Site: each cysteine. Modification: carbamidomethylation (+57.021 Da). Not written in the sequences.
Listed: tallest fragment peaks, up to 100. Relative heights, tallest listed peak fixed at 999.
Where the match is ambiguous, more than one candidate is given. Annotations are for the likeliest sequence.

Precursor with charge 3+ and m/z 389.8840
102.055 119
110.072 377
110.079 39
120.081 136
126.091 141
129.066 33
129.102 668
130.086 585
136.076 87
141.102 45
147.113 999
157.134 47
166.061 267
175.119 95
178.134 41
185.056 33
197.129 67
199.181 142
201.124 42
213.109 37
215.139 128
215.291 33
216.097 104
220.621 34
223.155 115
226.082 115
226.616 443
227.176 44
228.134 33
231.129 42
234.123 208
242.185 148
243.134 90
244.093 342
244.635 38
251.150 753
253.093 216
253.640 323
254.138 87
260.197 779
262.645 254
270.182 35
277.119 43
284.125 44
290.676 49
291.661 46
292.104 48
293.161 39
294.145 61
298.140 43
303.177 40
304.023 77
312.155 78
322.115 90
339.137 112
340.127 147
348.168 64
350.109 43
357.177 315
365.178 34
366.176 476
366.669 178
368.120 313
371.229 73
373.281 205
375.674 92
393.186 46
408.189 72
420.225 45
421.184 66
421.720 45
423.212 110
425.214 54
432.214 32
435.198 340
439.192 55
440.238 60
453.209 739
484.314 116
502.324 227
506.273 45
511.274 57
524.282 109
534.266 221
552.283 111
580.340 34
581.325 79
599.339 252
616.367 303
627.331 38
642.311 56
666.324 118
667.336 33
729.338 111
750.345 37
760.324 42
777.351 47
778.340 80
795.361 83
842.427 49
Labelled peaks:
y1 147.113
y2 260.197
y3 373.281
y4 502.324
y5 616.367
b2 251.150
b3 366.176
b4 453.209
b5 552.283
b6 666.324
b7 795.361
b9++ 511.274
y1-H2O 129.102
y1-NH3 130.086
y2-H2O 242.185
y4-H2O 484.314
y5-NH3 599.339
b3-H2O 348.168
b4-H2O 435.198
b5-H2O 534.266
b7-H2O 777.351
b7-NH3 778.340
a2 223.155
a4 425.214
a5 524.282
int. II-CO 199.181
int. EI-CO 215.139
int. NE-CO 216.097
int. NE-H2O 226.082
int. II 227.176
int. EI 243.134
int. NE 244.093
int. HD 253.093
int. HDS-H2O 322.115
int. HDS 340.127
int. NEI 357.177
int. HDSV 439.192
imm(E) 102.055
imm(H) 110.072
Peptide: IHDSVNEIIK
Estimated probability: 0.99
Competing matches: none in contention
Chemical formula: C51H86N14O17; Monoisotopic mass: 1166.6295 Da; Error: +0.5 ppm; Protein match: Type IV / VI secretion system protein (HCBAA847_1602, A0AAI8QHB0); Residues: 244-253; Protein's organism: Helicobacter cinaedi; Measured neutral mass: 1166.630 Da; Order not shown by the fragments: I1-H2

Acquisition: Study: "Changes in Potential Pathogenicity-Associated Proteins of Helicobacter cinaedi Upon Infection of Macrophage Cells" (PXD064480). The biological source of the sample is Helicobacter cinaedi CCUG 18818 = ATCC BAA-847. The sample: strain: ATCC BAA-847. Digestion of the proteins employed trypsin. Spectra from Q Exactive HF.